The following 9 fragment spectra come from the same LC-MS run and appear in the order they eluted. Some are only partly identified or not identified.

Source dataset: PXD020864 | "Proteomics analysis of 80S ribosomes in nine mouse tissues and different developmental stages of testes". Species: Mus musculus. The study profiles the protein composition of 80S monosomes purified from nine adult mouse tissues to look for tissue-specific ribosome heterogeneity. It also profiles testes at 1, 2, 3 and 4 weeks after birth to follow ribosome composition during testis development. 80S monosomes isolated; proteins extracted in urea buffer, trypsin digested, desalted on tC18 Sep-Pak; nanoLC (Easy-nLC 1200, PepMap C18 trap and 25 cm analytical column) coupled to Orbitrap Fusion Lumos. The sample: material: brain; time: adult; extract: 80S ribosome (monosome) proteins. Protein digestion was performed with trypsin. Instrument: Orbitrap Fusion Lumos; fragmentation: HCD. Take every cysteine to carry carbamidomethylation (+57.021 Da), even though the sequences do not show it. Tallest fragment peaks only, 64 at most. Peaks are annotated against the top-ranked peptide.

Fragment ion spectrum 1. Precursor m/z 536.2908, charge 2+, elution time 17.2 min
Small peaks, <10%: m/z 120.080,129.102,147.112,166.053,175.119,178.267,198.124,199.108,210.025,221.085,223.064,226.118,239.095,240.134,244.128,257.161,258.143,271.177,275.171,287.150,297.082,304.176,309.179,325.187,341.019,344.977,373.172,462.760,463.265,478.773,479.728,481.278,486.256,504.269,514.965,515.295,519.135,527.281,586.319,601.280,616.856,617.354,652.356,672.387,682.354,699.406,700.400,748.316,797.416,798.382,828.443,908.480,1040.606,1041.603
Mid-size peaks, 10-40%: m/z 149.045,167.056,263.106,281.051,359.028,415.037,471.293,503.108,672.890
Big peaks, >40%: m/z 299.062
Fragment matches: no assignments
Best candidate: no peptide assigned
Neutral mass: 1070.567 Da

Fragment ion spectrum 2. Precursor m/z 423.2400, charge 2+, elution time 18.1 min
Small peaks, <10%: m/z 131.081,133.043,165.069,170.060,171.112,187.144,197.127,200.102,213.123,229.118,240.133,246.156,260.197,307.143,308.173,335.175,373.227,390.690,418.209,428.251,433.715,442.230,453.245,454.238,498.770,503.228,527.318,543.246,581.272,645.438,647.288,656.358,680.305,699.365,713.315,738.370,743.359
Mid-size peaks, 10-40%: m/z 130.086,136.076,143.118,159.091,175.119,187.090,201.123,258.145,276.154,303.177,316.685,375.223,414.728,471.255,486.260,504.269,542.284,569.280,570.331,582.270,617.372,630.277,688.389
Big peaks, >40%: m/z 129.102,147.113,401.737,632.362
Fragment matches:
147.113,y1
276.154,y2
375.223,y3
504.269,y4
632.362,y5
316.685,y5 2+
373.227,y6 2+
471.255,b4
570.331,b5
699.365,b6
129.102,y1-H2O
130.086,y1-NH3
258.145,y2-H2O
486.260,y4-H2O
308.173,y5-NH3 2+
453.245,b4-H2O
414.728,precursor-NH3 2+
Best candidate: [Carbamyl]-GLKEVEK
Conf.: 85%
Protein: Creatine kinase U-type, mitochondrial (Ckmt1, P30275); Location: 290-296; Neutral mass: 844.465 Da; Residues whose order the peaks leave open: none

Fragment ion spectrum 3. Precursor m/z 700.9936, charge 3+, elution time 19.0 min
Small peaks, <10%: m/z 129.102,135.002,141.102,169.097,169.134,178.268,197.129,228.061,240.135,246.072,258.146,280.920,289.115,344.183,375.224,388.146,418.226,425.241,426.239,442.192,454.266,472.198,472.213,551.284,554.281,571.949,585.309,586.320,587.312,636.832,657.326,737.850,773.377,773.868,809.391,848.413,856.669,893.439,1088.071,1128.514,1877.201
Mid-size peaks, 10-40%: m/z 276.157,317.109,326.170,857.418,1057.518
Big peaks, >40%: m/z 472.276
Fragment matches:
418.226,y4
586.320,y6
1057.518,y11
636.832,y13 2+
737.850,y15 2+
773.377,y16 2+
857.418,y18 2+
246.072,b2
317.109,b3
388.146,b4
129.102,y1-H2O
848.413,y18-H2O 2+
228.061,b2-H2O
289.115,a3
240.135,internal AAP
442.192,internal PAASD
Best candidate: [Carbamyl]-SDAAPAASDSKPSSAEPAPSSK
Conf.: 40%
Neutral mass: 2099.959 Da

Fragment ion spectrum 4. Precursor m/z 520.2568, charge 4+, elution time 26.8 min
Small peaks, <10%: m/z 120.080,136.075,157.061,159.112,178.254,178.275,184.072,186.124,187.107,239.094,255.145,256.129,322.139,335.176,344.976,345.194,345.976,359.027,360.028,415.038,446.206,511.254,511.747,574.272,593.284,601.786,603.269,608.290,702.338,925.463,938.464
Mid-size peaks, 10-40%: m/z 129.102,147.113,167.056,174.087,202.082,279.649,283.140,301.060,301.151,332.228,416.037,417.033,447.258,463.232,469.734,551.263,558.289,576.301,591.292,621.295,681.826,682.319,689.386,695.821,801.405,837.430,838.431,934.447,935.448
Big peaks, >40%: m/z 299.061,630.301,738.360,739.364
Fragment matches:
147.113,y1
447.258,b4
576.301,b5
689.386,b6
129.102,y1-H2O
558.289,b5-H2O
136.075,immonium Y
Best candidate: LGYLELGNMEWTISDHAK at M+1
Conf.: 25%
Neutral mass: 2076.998 Da (M+1 peak)

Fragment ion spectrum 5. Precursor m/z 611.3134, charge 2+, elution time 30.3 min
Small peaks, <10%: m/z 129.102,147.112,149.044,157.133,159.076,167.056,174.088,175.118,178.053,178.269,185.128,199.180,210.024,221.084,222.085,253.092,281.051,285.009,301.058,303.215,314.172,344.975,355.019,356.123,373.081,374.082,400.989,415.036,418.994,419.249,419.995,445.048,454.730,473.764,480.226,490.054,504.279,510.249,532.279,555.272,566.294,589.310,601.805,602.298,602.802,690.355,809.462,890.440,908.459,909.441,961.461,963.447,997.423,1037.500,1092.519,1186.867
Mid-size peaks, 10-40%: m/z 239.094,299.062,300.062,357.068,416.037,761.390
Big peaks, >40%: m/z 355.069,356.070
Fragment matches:
147.112,y1
303.215,y2
589.310,y5
761.390,y7
908.459,y8
454.730,y8 2+
1037.500,y9
185.128,b2
314.172,b3
532.279,b5
690.355,b7
129.102,y1-H2O
890.440,y8-H2O
510.249,y9-H2O 2+
157.133,a2
504.279,a5
602.298,precursor-H2O 2+
602.802,precursor-NH3 2+
Best candidate: LAEFATGNDRK
Conf.: 95%
Protein: 14-3-3 protein epsilon (Ywhae, P62259); Location: 132-142; Neutral mass: 1220.612 Da; Residues whose order the peaks leave open: L1-A2, N8-D9

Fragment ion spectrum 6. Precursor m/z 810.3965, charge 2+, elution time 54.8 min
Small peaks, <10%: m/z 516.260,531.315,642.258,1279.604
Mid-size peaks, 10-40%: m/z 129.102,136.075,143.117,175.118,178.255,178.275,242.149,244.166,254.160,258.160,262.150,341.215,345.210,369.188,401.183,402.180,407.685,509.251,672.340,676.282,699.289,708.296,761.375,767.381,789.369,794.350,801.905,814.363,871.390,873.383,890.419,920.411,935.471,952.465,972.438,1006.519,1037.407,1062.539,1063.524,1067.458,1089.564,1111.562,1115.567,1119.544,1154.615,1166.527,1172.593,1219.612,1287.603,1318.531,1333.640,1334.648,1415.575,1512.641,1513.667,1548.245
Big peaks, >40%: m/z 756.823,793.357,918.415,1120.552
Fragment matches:
175.118,y1
935.471,y8
1006.519,y9
1063.524,y10
1120.552,y11
1219.612,y12
1334.648,y13
401.183,b3
918.415,y8-NH3
258.160,a2
136.075,immonium Y
Best candidate: WVDVGGAYVGPTQN[Deamidated]R
Conf.: 50%
Close rivals: WVDVGGAYVGPTQ[Deamidated]NR (prob. 10%)
The site of the modification is ambiguous.
Neutral mass: 1618.778 Da

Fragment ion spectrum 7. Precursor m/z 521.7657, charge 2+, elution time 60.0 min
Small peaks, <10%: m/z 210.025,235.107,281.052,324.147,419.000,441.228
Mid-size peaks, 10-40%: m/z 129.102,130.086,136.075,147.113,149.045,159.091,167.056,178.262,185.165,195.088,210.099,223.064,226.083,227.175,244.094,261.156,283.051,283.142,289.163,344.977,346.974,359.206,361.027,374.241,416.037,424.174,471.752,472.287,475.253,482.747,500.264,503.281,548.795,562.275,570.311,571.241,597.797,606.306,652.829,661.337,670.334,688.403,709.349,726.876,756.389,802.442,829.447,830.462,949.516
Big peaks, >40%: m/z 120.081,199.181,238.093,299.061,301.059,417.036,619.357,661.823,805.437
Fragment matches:
359.206,y3
472.287,y4
619.357,y5
805.437,y6
471.752,y7 2+
238.093,b2
424.174,b3
571.241,b4
210.099,a2
120.081,immonium F
159.091,immonium W
Best candidate: [Carbamyl]-GHWFLSPR
Conf.: 85%
Neutral mass: 1041.517 Da; Residues whose order the peaks leave open: S6-R8

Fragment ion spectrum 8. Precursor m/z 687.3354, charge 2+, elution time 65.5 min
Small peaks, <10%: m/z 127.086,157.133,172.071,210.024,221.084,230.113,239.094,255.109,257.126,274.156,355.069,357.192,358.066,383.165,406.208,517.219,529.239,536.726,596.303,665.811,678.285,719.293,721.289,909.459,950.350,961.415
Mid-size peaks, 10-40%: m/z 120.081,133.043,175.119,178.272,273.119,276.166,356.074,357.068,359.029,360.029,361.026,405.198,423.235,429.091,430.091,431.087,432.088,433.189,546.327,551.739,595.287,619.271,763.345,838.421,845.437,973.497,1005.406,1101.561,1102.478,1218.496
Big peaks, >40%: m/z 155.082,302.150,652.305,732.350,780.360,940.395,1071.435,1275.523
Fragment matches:
175.119,y1
619.271,y5
732.350,y6
845.437,y7
973.497,y8
1101.561,y9
172.071,b2
273.119,b3
529.239,b5
357.192,y3-H2O
255.109,b3-H2O
383.165,b4-H2O
Best candidate: [Carbamyl]-GATQQILDEAER
Conf.: 80%
Neutral mass: 1372.656 Da

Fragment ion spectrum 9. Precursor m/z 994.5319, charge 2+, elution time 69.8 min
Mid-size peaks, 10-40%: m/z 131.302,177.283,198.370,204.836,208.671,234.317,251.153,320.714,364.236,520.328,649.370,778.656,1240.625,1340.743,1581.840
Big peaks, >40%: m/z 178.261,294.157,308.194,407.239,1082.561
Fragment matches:
1082.561,y10
1240.625,y12
1581.840,y15
294.157,b2
407.239,b3
520.328,b4
649.370,b5
251.153,internal HI
364.236,internal HII
Best candidate: [Carbamyl]-LHIIEVGTPPTGNQPFPK
Conf.: 35%
Neutral mass: 1987.049 Da